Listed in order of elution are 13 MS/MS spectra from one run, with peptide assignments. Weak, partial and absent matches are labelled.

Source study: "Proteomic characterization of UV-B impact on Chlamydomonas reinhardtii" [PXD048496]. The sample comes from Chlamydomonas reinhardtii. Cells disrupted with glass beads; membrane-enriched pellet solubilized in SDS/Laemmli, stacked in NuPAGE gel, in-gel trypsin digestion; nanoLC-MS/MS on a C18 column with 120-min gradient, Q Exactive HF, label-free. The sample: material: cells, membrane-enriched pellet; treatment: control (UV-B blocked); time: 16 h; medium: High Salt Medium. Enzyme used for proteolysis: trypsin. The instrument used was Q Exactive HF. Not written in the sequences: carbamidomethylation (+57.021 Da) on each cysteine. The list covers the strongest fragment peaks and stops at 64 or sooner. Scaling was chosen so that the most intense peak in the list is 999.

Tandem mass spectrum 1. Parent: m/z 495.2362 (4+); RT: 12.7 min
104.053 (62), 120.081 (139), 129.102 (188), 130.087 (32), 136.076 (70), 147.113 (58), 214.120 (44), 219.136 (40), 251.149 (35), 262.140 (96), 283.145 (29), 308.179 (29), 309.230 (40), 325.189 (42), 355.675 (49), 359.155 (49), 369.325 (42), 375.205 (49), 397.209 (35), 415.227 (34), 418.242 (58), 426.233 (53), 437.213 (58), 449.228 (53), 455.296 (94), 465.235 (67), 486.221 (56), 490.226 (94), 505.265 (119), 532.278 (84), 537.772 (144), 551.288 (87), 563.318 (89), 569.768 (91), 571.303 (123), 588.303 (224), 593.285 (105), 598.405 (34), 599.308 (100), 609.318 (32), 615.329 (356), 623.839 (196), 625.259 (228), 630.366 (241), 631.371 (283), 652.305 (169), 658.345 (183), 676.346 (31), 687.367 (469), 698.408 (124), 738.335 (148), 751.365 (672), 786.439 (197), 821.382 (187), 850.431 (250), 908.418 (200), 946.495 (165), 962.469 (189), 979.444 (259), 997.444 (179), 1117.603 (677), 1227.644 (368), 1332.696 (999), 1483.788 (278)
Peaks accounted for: 147.11 (y(1)), 262.14 (y(2)), 505.27 (y(4)), 652.31 (y(5)), 751.37 (y(6)), 850.43 (y(7)), 676.35 (y(12)++), 129.10 (y(1)-H2O), 130.09 (y(1)-NH3), 359.16 (y(3)-H2O), 588.30 (y(5)-CH4SO), 687.37 (y(6)-CH4SO), 786.44 (y(7)-CH4SO), 104.05 (immonium M)
Plausible peptides:
1. MATEHGEITSAVVM[Oxidation]KDDK, probability 90%
Stretches of unproven order: M1-G6, E7-A11, K15-D16

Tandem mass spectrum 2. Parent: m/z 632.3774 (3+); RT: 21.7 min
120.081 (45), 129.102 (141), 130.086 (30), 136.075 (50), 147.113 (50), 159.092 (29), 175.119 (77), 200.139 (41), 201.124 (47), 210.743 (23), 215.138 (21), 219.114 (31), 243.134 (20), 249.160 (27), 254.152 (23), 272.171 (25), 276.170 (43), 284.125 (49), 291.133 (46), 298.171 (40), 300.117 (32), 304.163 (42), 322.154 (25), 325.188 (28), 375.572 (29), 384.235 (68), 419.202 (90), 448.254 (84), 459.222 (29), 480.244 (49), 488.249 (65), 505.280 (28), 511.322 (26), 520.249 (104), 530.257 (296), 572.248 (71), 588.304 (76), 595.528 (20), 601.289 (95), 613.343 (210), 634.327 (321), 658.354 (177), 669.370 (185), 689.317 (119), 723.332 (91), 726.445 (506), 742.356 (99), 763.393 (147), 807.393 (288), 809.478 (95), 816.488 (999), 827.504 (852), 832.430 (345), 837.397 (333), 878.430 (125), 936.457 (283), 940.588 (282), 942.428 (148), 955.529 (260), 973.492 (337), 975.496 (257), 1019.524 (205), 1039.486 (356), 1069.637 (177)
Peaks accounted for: 147.11 (y(1)), 827.50 (y(8)), 940.59 (y(9)), 384.24 (b(3)), 613.34 (b(5)), 955.53 (b(8)), 129.10 (y(1)-H2O), 130.09 (y(1)-NH3), 200.14 (y(2)-H2O), 201.12 (y(2)-NH3), 120.08 (b(2)-NH3++), 298.17 (b(5)-H2O++)
Plausible peptides:
1. RVQTQLTQLTAARPLAK, probability 90%
Stretches of unproven order: R1-Q3, T4-Q5, L6-Q8, T10-A16

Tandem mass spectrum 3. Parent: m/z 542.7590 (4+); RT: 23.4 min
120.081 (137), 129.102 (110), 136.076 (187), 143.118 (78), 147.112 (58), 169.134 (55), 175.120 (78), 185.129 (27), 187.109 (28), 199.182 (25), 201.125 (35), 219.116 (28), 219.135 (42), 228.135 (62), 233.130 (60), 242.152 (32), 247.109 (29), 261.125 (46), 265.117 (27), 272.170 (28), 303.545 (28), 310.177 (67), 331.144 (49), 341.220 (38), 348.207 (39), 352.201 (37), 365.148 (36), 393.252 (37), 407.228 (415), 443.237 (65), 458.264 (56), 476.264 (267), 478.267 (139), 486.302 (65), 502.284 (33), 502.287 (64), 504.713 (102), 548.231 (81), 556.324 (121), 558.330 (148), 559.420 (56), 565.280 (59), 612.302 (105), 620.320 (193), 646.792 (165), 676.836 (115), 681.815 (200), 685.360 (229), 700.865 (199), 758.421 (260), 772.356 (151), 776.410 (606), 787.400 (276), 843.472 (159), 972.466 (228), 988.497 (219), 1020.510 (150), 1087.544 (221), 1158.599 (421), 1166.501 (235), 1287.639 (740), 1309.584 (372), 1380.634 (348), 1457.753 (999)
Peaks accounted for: 147.11 (y(1)), 310.18 (y(2)), 407.23 (y(3)), 478.27 (y(4)), 352.20 (b(3)), 1309.58 (b(11)), 1380.63 (b(12)), 772.36 (b(13)++), 129.10 (y(1)-H2O), 646.79 (b(11)-NH3++), 681.82 (b(12)-H2O++), 120.08 (immonium F), 136.08 (immonium Y)
Plausible peptides:
1. TLHGDHERFESAYFAPYK, probability 90%
Stretches of unproven order: T1-H3, G4-S11

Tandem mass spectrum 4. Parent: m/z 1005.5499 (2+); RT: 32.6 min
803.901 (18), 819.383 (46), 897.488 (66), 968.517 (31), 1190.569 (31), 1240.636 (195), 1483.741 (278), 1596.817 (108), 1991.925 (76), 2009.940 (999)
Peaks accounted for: 897.49 (y(8)), 968.52 (y(9)), 1240.64 (y(12)), 1483.74 (y(14)), 1596.82 (y(15))
Plausible peptides:
1. KVSVIGWGSQAPAQAQNLR, probability 90%
Stretches of unproven order: K1-V4, G6-W7, G8-Q10, P12-R19

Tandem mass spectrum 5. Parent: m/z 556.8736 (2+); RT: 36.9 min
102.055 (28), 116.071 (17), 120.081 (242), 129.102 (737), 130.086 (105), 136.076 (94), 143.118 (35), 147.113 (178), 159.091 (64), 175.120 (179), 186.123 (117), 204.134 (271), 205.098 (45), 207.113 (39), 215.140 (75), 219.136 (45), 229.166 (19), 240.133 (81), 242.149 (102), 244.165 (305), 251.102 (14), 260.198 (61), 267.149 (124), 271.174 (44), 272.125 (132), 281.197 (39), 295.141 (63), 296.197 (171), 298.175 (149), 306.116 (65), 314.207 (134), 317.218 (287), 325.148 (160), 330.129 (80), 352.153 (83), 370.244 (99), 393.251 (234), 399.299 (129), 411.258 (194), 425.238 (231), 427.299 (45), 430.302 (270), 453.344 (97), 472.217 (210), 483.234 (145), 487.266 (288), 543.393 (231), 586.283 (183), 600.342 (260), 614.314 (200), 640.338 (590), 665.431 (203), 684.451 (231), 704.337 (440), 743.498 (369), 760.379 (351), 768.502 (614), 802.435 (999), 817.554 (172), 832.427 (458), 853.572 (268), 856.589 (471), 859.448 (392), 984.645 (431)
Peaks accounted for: 147.11 (y(1)), 204.13 (y(2)), 317.22 (y(3)), 430.30 (y(4)), 543.39 (y(5)), 743.50 (y(7)), 856.59 (y(8)), 984.65 (y(9)), 370.24 (b(3)), 129.10 (y(1)-H2O), 130.09 (y(1)-NH3), 186.12 (y(2)-H2O), 240.13 (b(2)-NH3), 665.43 (b(6)-H2O), 229.17 (a(2)), 296.20 (LTV-H2O internal), 314.21 (LTV internal)
Plausible peptides:
1. KQLTVLLLGK, probability 99%
Stretches of unproven order: T4-V5

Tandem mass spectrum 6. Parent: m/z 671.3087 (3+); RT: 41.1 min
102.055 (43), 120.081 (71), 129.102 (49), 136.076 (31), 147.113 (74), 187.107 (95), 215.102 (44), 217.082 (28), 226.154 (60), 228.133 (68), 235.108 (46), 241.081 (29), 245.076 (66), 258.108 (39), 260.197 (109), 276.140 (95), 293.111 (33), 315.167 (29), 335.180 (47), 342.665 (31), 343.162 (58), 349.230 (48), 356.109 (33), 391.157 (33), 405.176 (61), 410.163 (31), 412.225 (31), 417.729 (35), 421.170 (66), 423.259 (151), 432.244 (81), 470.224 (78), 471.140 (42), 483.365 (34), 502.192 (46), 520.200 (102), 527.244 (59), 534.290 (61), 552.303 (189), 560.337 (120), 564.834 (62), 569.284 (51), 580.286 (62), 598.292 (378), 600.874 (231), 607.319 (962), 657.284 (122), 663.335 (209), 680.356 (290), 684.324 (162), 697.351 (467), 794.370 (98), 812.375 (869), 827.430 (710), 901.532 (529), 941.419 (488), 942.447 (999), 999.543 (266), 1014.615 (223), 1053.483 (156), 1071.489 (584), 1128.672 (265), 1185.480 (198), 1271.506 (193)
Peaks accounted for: 147.11 (y(1)), 260.20 (y(2)), 423.26 (y(3)), 552.30 (y(4)), 680.36 (y(5)), 827.43 (y(6)), 942.45 (y(7)), 1071.49 (y(8)), 697.35 (b(7)), 812.38 (b(8)), 941.42 (b(9)), 1185.48 (b(11)), 129.10 (y(1)-H2O), 534.29 (y(4)-H2O), 663.34 (y(5)-NH3), 1053.48 (y(8)-H2O), 527.24 (y(8)-H2O++), 794.37 (b(8)-H2O), 187.11 (DV-CO internal), 215.10 (DV internal), 217.08 (ED-CO internal), 226.15 (PK internal), 245.08 (ED internal), 258.11 (QE internal), 293.11 (EY internal), 405.18 (FQE internal), 421.17 (QEY internal), 470.22 (PKED internal), 520.20 (EDFQ internal), 102.06 (immonium E), 120.08 (immonium F), 136.08 (immonium Y)
Plausible peptides:
1. AGPKEDVDEEDFQEYLK, probability 99%
Stretches of unproven order: A1-V7

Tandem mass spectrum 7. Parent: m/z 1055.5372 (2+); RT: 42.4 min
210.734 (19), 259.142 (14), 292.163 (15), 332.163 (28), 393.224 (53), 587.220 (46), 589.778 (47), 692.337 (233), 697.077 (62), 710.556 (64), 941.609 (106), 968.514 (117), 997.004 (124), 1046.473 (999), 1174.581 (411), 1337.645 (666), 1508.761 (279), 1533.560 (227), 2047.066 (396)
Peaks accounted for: 393.22 (y(3)), 692.34 (y(6)), 1174.58 (y(11)), 1337.65 (y(12)), 292.16 (YK internal), 332.16 (LM[Oxidation]A internal)
Plausible peptides:
1. TVLM[Oxidation]AAGLYKPAADSPDFAR, probability 90%
Stretches of unproven order: T1-L8, K10-D14, S15-D17, F18-R20

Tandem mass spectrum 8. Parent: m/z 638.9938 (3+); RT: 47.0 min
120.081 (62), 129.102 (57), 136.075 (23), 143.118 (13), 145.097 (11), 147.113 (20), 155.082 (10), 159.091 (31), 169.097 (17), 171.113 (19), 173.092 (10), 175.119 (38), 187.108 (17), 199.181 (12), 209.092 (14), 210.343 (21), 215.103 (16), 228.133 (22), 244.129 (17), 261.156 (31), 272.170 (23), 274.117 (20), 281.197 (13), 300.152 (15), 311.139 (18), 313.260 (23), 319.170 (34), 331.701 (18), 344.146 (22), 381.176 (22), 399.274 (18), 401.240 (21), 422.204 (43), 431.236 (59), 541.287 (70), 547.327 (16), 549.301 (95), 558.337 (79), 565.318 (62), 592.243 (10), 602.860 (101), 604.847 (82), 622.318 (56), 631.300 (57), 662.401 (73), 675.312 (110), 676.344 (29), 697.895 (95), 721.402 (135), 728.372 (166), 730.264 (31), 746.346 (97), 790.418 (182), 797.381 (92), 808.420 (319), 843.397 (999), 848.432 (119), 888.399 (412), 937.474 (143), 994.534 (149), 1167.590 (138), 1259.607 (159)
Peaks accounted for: 175.12 (y(1)), 431.24 (y(4)), 675.31 (y(6)), 746.35 (y(7)), 843.40 (y(8)), 422.20 (y(8)++), 228.13 (b(2)), 120.08 (immonium F)
Plausible peptides:
1. NIANQAVTFIPAEDQAGR, probability 90%
Stretches of unproven order: N1-I2, A3-I10, E13-D14, Q15-G17

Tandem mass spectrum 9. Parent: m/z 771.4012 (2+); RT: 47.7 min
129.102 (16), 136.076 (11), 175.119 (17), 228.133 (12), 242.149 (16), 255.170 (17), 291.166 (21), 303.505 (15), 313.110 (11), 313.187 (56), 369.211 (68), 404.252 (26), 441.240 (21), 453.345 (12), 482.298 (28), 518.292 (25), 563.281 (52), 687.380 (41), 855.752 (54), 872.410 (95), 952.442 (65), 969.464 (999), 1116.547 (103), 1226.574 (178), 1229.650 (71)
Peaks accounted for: 175.12 (y(1)), 563.28 (y(5)), 872.41 (y(8)), 969.46 (y(9)), 313.19 (b(3)), 952.44 (y(9)-NH3), 242.15 (LQ internal)
Plausible peptides:
1. ALQLFPPPDSATER, probability 90%
Stretches of unproven order: A1-Q3, L4-F5, P7-D9, S10-E13

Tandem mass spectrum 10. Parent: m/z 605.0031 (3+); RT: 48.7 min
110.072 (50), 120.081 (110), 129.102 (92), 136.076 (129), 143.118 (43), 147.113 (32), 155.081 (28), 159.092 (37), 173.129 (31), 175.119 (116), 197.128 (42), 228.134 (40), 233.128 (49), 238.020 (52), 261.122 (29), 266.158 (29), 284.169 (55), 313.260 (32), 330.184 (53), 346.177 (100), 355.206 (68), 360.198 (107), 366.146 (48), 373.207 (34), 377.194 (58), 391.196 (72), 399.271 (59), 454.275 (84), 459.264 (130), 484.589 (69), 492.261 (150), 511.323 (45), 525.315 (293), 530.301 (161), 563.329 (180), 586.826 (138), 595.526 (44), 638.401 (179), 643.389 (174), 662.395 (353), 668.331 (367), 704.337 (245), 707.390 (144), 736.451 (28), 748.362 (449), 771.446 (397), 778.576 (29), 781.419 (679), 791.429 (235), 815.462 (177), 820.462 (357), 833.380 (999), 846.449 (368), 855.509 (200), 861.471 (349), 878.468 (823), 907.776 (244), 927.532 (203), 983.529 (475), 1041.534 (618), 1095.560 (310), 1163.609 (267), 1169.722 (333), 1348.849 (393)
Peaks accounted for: 175.12 (y(1)), 360.20 (y(4)), 459.26 (y(5)), 530.30 (y(6)), 643.39 (y(7)), 771.45 (y(9)), 927.53 (y(11)), 143.12 (a(2))
Plausible peptides:
1. AVLSSGASAAAGVGALAVAGGR, probability 90%
Stretches of unproven order: A1-A11, G12-V13, G14-A15, A19-G21

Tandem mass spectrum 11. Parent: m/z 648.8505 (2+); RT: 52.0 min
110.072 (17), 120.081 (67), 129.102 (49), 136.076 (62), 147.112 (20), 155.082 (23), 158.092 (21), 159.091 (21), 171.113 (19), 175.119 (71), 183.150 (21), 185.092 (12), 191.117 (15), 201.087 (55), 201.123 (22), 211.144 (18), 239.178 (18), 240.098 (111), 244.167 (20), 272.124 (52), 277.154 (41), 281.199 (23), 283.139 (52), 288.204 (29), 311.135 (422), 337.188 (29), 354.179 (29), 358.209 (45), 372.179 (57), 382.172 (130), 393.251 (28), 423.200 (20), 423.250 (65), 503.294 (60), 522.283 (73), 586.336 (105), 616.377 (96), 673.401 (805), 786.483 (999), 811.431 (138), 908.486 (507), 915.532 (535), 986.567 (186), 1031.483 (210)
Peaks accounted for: 175.12 (y(1)), 288.20 (y(2)), 503.29 (y(4)), 616.38 (y(5)), 673.40 (y(6)), 786.48 (y(7)), 915.53 (y(8)), 986.57 (y(9)), 240.10 (b(2)), 311.14 (b(3)), 382.17 (b(4)), 158.09 (y(1)-NH3), 358.21 (y(3)-NH3), 283.14 (a(3)), 354.18 (a(4)), 171.11 (LG internal), 201.09 (AE internal), 201.12 (SL internal), 272.12 (AAE internal)
Plausible peptides:
1. [Gln->pyro-Glu]-QQAAELGLQSLR, probability 99%
Stretches of unproven order: Q1-Q2, Q9-S10

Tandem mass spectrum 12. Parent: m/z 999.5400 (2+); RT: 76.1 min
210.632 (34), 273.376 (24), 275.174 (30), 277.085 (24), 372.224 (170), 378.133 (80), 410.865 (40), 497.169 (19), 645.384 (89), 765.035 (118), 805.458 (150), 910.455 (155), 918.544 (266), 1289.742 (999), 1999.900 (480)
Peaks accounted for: 275.17 (y(3)), 372.22 (y(4)), 1289.74 (y(14)), 645.38 (y(14)++), 277.09 (M[Oxidation]E internal), 378.13 (TM[Oxidation]E internal)
Plausible peptides:
1. FALTM[Oxidation]EPPAAALQGVIPGAK, probability 60%

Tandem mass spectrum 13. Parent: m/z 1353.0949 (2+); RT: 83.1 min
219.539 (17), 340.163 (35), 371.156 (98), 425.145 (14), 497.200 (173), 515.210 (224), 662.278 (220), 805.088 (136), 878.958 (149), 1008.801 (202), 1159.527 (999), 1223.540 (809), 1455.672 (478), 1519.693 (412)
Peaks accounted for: 1223.54 (y(12)), 371.16 (b(4)), 515.21 (b(6)), 662.28 (b(7)), 1159.53 (y(22)-NH3++), 497.20 (b(6)-H2O)
Plausible peptides:
1. [Gln->pyro-Glu]-QTGTSGFINSFPFDPAGM[Oxidation]NSPSM[Oxidation]ATK, probability 60%